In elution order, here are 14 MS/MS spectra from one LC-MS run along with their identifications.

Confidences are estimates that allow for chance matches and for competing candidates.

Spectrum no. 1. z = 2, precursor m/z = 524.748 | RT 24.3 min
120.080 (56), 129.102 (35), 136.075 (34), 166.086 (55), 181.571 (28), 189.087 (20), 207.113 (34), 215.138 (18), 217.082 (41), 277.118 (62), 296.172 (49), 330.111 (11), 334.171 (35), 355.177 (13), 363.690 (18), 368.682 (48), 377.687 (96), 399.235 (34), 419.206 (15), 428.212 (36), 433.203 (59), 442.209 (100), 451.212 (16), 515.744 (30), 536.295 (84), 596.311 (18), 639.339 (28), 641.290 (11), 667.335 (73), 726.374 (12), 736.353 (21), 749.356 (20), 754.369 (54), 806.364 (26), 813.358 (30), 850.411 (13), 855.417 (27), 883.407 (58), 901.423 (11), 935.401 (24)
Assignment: LERHMSEF
P(correct): 99%
Organism: Homo sapiens
Ions assigned: 120.080 is F immonium; 166.086 is y1; 189.087 is SE-CO internal; 215.138 is a2; 217.082 is SE internal; 277.118 is y2-H2O; 334.171 is b5²⁺; 368.682 is b6-H2O²⁺; 377.687 is b6²⁺; 399.235 is b3; 433.203 is b7-H2O²⁺; 442.209 is b7²⁺; 515.744 is precursor-H2O²⁺; 536.295 is b4; 639.339 is a5; 667.335 is b5; 726.374 is a6; 736.353 is b6-H2O; 754.369 is b6; 806.364 is y6; 855.417 is a7; 883.407 is b7; 935.401 is y7

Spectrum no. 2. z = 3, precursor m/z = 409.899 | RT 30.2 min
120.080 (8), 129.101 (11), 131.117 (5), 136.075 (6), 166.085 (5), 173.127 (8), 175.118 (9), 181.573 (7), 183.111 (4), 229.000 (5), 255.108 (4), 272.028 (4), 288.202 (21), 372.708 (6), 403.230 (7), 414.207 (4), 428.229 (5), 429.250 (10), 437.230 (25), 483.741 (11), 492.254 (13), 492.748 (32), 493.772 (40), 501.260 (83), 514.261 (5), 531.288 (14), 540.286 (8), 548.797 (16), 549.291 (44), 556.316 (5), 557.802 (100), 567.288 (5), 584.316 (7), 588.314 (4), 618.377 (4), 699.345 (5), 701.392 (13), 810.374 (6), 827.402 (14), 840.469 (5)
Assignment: IQERGLQDRL
P(correct): 99%
Organism: Homo sapiens
Ions assigned: 288.202 is y2; 403.230 is y3; 414.207 is QER internal; 429.250 is y7²⁺; 493.772 is y8²⁺; 514.261 is y4-NH3; 531.288 is y4; 540.286 is b9-NH3²⁺; 548.797 is b9²⁺; 549.291 is y9-NH3²⁺; 556.316 is a5; 557.802 is y9²⁺; 567.288 is b5-NH3; 584.316 is b5; 701.392 is y6; 840.469 is y7-NH3

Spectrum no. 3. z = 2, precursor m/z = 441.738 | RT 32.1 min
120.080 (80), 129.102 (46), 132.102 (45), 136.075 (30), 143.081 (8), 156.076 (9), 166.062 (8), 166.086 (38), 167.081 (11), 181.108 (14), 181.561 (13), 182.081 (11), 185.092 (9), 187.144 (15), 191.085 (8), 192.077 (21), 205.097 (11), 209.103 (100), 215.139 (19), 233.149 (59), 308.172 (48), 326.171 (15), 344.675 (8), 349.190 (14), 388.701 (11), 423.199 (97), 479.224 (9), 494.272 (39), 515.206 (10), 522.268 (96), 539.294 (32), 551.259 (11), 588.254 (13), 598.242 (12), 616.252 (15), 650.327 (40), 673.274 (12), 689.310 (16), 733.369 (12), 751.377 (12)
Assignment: AHVDVQTL
P(correct): 99%
Organism: Homo sapiens
Ions assigned: 132.102 is y1; 181.108 is a2; 209.103 is b2; 215.139 is y2-H2O; 233.149 is y2; 308.172 is b3; 423.199 is b4; 494.272 is a5; 522.268 is b5; 650.327 is b6; 733.369 is b7-H2O; 751.377 is b7

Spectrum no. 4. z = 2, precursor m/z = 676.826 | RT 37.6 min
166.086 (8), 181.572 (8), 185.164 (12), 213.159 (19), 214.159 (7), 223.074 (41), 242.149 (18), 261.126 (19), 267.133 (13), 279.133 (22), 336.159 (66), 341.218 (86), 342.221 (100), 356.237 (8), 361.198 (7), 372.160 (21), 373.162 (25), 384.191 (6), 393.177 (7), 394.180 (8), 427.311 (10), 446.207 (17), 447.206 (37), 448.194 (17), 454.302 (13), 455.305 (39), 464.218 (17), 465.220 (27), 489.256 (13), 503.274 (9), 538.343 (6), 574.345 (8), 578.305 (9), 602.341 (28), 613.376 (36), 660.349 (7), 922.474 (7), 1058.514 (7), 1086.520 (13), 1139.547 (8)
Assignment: VDSEGNRISGATF
P(correct): 90%
Organism: Homo sapiens
Ions assigned: 166.086 is y1; 267.133 is y2; 464.218 is y5-H2O; 922.474 is y9; 1086.520 is b11

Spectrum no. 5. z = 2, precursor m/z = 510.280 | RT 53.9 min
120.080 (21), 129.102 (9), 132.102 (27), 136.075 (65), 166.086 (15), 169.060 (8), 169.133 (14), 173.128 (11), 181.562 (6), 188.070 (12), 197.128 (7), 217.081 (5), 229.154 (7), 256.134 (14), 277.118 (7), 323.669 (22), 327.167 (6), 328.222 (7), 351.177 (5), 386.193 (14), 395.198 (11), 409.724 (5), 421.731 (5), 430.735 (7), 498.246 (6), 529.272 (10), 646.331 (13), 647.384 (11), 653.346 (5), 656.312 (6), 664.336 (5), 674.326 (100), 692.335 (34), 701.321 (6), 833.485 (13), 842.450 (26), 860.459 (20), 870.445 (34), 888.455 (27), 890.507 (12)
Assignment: EGSVRYPVL
P(correct): 99%
Organism: Homo sapiens
Ions assigned: 132.102 is y1; 136.075 is Y immonium; 169.060 is b2-H2O; 169.133 is PV-CO internal; 197.128 is PV internal; 256.134 is b5-H2O²⁺; 328.222 is y3; 386.193 is b7-H2O²⁺; 395.198 is b7²⁺; 529.272 is b5; 647.384 is y5; 664.336 is a6; 674.326 is b6-H2O; 692.335 is b6; 833.485 is y7; 860.459 is a8; 870.445 is b8-H2O; 888.455 is b8; 890.507 is y8

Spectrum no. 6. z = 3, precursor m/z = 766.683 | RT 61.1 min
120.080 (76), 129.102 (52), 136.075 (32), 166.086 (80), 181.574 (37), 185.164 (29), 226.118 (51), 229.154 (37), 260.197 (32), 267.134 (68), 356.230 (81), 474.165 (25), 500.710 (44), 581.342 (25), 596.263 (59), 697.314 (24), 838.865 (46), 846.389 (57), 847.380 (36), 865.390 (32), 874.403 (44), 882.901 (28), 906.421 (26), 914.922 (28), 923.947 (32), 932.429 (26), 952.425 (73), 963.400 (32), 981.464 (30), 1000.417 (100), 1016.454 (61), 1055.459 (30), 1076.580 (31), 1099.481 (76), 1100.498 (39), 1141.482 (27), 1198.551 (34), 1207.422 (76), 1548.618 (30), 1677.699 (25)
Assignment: KNIPQMSFDDTEREPDQTF
P(correct): 90%
Organism: Homo sapiens
Ions assigned: 120.080 is F immonium; 166.086 is y1; 226.118 is b2-NH3; 267.134 is y2; 356.230 is b3; 581.342 is b5; 846.389 is b14²⁺; 874.403 is y7-H2O; 952.425 is b16²⁺; 963.400 is y16-NH3²⁺; 1016.454 is b17²⁺

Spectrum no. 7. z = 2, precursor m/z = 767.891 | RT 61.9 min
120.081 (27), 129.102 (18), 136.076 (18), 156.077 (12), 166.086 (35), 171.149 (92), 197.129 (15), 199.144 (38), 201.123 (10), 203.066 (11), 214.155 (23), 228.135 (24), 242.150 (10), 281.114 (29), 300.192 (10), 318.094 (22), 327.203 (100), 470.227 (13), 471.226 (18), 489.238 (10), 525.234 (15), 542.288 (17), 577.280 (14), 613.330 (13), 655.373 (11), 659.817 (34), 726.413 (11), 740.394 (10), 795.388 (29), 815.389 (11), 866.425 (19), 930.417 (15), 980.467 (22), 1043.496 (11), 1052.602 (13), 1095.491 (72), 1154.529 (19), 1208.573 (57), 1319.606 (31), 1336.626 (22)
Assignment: VVQIDNAKLASDDF
P(correct): 99%
Organism: Homo sapiens
Ions assigned: 120.081 is F immonium; 166.086 is y1; 171.149 is a2; 199.144 is b2; 203.066 is SD internal; 214.155 is QI-CO internal; 228.135 is VQ internal; 242.150 is QI internal; 281.114 is y2; 318.094 is SDD internal; 327.203 is b3; 659.817 is y12-H2O²⁺; 740.394 is b7; 795.388 is y7; 866.425 is y8; 980.467 is y9; 1052.602 is b10; 1095.491 is y10; 1208.573 is y11; 1319.606 is y12-NH3; 1336.626 is y12

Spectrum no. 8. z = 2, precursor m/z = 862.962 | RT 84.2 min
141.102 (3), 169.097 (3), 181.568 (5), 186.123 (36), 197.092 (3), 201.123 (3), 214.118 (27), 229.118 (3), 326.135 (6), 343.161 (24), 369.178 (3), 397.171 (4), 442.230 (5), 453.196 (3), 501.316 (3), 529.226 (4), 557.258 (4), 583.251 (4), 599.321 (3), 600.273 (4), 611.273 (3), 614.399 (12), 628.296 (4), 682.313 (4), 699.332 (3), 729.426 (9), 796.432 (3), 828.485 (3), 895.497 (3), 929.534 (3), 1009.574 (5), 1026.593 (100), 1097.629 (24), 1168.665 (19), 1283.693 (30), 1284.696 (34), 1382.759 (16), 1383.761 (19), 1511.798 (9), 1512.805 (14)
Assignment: NVEVDAAPTVDLNRVL
P(correct): 99%
Organism: Homo sapiens
Ions assigned: 141.102 is AP-CO internal; 169.097 is AP internal; 186.123 is a2; 197.092 is b2-NH3; 201.123 is TV internal; 214.118 is b2; 229.118 is VE internal; 326.135 is b3-NH3; 343.161 is b3; 442.230 is b4; 501.316 is y4; 557.258 is b5; 611.273 is b6-NH3; 614.399 is y5; 628.296 is b6; 682.313 is b7-NH3; 699.332 is b7; 729.426 is y6; 828.485 is y7; 929.534 is y8; 1009.574 is y9-NH3; 1026.593 is y9; 1097.629 is y10; 1168.665 is y11; 1283.693 is y12; 1284.696 is y12 iso1; 1382.759 is y13; 1383.761 is y13 iso1; 1511.798 is y14; 1512.805 is y14 iso1

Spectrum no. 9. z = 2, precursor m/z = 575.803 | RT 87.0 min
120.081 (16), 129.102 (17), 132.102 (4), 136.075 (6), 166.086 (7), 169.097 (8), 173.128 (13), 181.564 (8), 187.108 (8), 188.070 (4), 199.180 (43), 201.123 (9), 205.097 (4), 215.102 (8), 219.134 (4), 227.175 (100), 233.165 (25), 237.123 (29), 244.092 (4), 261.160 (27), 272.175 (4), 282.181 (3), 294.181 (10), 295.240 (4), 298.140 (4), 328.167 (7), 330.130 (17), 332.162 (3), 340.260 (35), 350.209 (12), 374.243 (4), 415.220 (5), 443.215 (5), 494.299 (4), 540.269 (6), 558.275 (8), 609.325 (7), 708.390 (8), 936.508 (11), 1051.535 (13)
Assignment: VDDLVDSLKF
P(correct): 99%
Organism: Homo sapiens
Ions assigned: 120.081 is F immonium; 166.086 is y1; 187.108 is a2; 215.102 is b2; 294.181 is y2; 330.130 is b3; 415.220 is a4; 443.215 is b4; 494.299 is y4; 609.325 is y5; 708.390 is y6; 936.508 is y8; 1051.535 is y9

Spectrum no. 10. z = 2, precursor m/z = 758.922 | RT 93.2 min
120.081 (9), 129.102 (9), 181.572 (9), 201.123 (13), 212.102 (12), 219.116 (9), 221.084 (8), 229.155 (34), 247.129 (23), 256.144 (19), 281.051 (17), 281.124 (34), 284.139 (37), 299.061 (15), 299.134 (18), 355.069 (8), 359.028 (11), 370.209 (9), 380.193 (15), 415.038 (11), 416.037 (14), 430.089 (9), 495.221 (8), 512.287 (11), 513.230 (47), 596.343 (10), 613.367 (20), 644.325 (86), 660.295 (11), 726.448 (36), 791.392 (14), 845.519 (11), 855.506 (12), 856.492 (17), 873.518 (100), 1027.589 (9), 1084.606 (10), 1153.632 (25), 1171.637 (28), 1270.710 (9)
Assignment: KSINGILFPGGSVDL
P(correct): 99%
Organism: Homo sapiens
Ions assigned: 120.081 is F immonium; 201.123 is SI internal; 212.102 is PGG internal; 247.129 is y2; 299.134 is PGGS internal; 513.230 is PGGSVD internal; 596.343 is b6-NH3; 613.367 is b6; 644.325 is y7; 726.448 is b7; 791.392 is y8; 845.519 is a8; 855.506 is b8-H2O; 856.492 is b8-NH3; 873.518 is b8; 1027.589 is b10; 1084.606 is b11; 1153.632 is b12-H2O; 1171.637 is b12; 1270.710 is b13

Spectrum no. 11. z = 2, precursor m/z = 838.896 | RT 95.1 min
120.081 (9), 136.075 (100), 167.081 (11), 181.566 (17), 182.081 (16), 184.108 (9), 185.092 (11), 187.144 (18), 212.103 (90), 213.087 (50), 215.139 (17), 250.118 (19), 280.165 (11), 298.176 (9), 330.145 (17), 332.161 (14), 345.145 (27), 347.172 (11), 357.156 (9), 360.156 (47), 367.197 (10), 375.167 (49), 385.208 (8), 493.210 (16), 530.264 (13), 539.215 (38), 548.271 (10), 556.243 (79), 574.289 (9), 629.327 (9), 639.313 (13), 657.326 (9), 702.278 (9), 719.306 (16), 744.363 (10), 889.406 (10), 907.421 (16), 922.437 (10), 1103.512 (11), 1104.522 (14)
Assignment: LTPDFPSLSYPNYY
P(correct): 90%
Organism: Homo sapiens
Ions assigned: 120.081 is F immonium; 136.075 is Y immonium; 182.081 is y1; 187.144 is a2; 215.139 is b2; 280.165 is PSL-H2O internal; 298.176 is PSL internal; 332.161 is FPS internal; 345.145 is y2; 360.156 is PDF internal; 375.167 is YPN internal; 385.208 is PSLS internal; 539.215 is y4-NH3; 548.271 is PSLSY internal; 556.243 is y4; 574.289 is b5; 657.326 is PDFPSL internal; 702.278 is y5-NH3; 719.306 is y5; 1103.512 is y9; 1104.522 is y9 iso1

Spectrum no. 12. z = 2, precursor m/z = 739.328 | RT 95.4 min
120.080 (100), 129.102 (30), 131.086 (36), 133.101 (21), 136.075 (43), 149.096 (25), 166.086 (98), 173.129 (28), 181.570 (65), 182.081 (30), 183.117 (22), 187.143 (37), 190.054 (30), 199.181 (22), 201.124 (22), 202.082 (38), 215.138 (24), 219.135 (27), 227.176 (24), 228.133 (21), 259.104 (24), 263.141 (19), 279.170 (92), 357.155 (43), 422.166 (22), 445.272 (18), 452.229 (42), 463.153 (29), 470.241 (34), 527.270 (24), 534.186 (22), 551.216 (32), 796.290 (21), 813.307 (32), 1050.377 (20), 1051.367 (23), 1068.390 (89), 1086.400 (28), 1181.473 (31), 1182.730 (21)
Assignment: NSGYEFDEGSIIF
P(correct): 99%
Organism: Homo sapiens
Ions assigned: 120.080 is F immonium; 136.075 is Y immonium; 166.086 is y1; 173.129 is SI-CO internal; 199.181 is II-CO internal; 201.124 is SI internal; 202.082 is b2; 227.176 is II internal; 259.104 is b3; 279.170 is y2; 422.166 is b4; 534.186 is b5-NH3; 551.216 is b5; 813.307 is b7; 1068.390 is b10-H2O; 1086.400 is b10; 1181.473 is b11-H2O

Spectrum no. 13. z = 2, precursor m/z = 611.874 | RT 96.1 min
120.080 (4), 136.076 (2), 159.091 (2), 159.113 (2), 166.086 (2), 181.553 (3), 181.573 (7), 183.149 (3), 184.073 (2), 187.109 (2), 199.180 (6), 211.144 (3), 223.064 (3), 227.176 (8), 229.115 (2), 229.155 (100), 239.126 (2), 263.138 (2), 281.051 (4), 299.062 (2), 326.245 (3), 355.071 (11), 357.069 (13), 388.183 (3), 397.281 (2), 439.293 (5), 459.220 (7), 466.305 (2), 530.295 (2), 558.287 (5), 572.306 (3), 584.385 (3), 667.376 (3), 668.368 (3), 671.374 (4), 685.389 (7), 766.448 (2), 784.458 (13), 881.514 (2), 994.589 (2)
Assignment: ILVASSNVPLPL
P(correct): 99%
Organism: Homo sapiens
Ions assigned: 199.180 is a2; 211.144 is y2-H2O; 227.176 is b2; 229.155 is y2; 326.245 is b3; 388.183 is SSNV internal; 397.281 is b4; 439.293 is y4; 466.305 is b5-H2O; 667.376 is b7-H2O; 668.368 is b7-NH3; 685.389 is b7; 766.448 is b8-H2O; 784.458 is b8; 881.514 is b9; 994.589 is b10

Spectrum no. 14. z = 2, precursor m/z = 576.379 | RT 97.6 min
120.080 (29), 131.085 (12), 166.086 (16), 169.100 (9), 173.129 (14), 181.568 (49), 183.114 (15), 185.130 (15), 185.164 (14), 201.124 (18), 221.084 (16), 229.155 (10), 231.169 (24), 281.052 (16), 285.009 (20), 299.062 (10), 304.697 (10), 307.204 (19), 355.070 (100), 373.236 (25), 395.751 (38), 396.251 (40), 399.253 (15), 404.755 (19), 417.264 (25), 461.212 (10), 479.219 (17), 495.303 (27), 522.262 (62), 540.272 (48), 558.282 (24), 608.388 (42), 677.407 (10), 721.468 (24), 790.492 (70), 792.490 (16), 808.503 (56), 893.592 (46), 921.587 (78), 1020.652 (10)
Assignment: RQPIIISIVL
P(correct): 99%
Ions assigned: 231.169 is y2; 304.697 is b5²⁺; 395.751 is b7-H2O²⁺; 404.755 is b7²⁺; 495.303 is b4; 608.388 is b5; 721.468 is b6; 790.492 is b7-H2O; 808.503 is b7; 893.592 is a8; 921.587 is b8; 1020.652 is b9

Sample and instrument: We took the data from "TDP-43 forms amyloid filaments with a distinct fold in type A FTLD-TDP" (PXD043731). This sample is of Homo sapiens origin. The peptides come from proteins digested with chymotrypsin. Which instrument and fragmentation? Orbitrap Eclipse and HCD.